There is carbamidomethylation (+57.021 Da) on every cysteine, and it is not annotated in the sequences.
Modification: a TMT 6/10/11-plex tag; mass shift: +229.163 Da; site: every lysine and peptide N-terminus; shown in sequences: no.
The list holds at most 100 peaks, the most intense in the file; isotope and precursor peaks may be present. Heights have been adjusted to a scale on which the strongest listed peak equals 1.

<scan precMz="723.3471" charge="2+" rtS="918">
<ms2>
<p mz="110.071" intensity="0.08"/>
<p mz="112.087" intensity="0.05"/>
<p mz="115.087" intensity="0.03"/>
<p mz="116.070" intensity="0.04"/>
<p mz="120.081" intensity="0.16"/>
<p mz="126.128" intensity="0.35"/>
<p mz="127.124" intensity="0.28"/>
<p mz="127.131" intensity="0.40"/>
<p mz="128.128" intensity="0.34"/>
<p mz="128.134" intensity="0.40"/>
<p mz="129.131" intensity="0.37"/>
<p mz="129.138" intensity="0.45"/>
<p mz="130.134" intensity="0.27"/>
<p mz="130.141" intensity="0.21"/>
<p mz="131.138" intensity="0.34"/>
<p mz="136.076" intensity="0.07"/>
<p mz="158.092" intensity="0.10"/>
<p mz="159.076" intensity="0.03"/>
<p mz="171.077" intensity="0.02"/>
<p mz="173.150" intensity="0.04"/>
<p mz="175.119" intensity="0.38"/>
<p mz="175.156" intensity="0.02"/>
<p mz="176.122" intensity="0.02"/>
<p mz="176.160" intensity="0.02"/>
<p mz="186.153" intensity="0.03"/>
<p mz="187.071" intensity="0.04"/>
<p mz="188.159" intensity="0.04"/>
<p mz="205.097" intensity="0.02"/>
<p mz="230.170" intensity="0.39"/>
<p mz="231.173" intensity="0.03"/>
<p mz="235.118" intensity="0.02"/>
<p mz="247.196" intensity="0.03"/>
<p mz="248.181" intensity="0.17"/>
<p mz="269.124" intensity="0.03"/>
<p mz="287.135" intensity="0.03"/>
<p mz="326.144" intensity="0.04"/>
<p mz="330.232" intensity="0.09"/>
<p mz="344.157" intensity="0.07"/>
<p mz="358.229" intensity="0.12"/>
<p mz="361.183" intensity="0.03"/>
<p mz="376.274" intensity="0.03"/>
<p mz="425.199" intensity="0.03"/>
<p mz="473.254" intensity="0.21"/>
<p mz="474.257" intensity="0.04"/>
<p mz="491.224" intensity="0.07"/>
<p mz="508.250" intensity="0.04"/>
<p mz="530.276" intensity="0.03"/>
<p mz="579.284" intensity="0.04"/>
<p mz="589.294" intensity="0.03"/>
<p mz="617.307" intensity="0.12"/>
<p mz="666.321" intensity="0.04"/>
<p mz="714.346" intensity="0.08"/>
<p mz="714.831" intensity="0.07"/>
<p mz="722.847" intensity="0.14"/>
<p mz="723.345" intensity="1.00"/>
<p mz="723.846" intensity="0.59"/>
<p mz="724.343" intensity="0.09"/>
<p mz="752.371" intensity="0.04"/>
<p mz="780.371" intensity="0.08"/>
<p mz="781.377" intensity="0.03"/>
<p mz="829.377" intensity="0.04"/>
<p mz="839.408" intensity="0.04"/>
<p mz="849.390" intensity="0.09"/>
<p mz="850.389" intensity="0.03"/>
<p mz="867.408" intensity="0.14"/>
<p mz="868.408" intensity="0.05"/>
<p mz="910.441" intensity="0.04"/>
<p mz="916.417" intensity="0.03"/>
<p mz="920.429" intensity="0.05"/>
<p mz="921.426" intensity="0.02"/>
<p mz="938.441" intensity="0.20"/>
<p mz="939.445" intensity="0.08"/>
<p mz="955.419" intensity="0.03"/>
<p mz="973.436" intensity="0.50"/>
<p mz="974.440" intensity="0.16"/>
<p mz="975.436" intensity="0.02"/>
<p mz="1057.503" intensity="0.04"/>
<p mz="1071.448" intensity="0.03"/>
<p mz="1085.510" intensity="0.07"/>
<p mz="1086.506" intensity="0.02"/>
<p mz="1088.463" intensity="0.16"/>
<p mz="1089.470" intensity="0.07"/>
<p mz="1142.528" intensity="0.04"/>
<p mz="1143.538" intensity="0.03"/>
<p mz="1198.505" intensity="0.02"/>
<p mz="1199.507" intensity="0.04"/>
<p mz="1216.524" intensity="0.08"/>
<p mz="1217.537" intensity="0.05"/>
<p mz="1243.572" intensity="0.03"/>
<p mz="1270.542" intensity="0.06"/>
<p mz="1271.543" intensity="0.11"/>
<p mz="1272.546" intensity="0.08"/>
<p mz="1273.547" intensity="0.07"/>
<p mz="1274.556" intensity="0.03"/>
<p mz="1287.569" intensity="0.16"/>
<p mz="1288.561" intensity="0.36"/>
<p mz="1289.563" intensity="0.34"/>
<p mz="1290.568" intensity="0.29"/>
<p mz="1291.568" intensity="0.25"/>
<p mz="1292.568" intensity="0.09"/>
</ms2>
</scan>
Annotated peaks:
y1 +R 175.119
y3 +GE 361.183
y4 +F 508.250
y5 +A 579.284
y6 +S 666.321
y7 +Y 829.377
y8 +S 916.417
y9 +G 973.436
y10 +D 1088.463
b1 +Q 358.229
b2 +D 473.254
b3 +G 530.276
b4 +S 617.307
b5 +Y 780.371
b6 +S 867.408
b7 +A 938.441
b8 +F 1085.510
b9 +G 1142.528
y1-NH3 158.092
y2-NH3 287.135
y3-NH3 344.157
y4-NH3 491.224
y9-H2O 955.419
y10-NH3 1071.448
b6-H2O 849.390
b7-H2O 920.429
a1 330.232
a5 752.371
a6 839.408
a7 910.441
prec-H2O++ 714.346
prec-NH3++ 714.831
prec++ 723.345
internal SA 159.076
internal GE 187.071
internal FG 205.097
R-NH3 immonium 112.087
F immonium 120.081
Y immonium 136.076
intact tag 230.170
reporter ion 126.128
reporter ion 127.124
reporter ion 127.131
reporter ion 128.128
reporter ion 128.134
reporter ion 129.131
reporter ion 129.138
reporter ion 130.134
reporter ion 130.141
reporter ion 131.138
y1 M+1 176.122
intact tag M+1 231.173
b2 M+1 474.257
prec++ M+1 723.846
prec++ M+2 724.343
b5 M+1 781.377
b6-H2O M+1 850.389
b6 M+1 868.408
b7-H2O M+1 921.426
b7 M+1 939.445
y9 M+1 974.440
y9 M+2 975.436
b8 M+1 1086.506
y10 M+1 1089.470
b9 M+1 1143.538
Assignment: QDGSYSAFGER
Confidence: 99%
Also possible: n/a
Modified residues: only the fixed ones | Share of listed intensity explained: 76% | Protein: C3 and PZP-like alpha-2-macroglobulin domain-containing protein 8 (CPAMD8, Q8IZJ3) | Location: 1193-1203 | Organism: Homo sapiens | Stretches of unproven order: none

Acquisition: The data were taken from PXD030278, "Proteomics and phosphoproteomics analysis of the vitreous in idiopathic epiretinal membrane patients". Organism: Homo sapiens. Experimental condition: material: vitreous humor. The sample was digested using trypsin. Recorded with HCD fragmentation (instrument: Orbitrap Exploris 480).